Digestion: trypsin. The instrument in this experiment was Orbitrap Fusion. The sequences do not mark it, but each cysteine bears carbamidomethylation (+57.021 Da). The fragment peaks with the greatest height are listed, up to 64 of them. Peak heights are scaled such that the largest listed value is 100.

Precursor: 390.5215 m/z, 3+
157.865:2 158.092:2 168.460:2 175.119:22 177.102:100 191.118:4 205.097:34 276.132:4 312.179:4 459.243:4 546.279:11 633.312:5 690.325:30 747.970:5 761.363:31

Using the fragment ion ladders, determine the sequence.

Neutral mass 1168.543 Da (precursor m/z 390.5215, 3+).

We read the y series from the C-terminus, starting from water plus a proton (19.018):
y1 175.119: +156.101 = R
y2 312.179: +137.060 = H
y3 459.243: +147.064 = F
y4 546.279: +87.036 = S
y5 633.312: +87.033 = S
y6 690.325: +57.013 = G
y7 761.363: +71.038 = A
Remainder from the last y ion to MH+: 408.19 = a gap of unknown composition

Reading, N- to C-terminus: [408.19]AGSSFHR (unresolved stretches are given as masses).

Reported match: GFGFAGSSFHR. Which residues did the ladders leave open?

- GFGF: calculated 408.180, observed 408.19
Peptide mass: 1168.541 Da (calculated).

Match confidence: 99%
Assignments: 158.092 [y1-NH3], 175.119 [y1], 177.102 [a2], 205.097 [b2], 276.132 [internal GFA], 312.179 [y2], 459.243 [y3], 546.279 [y4], 633.312 [y5], 690.325 [y6], 761.363 [y7]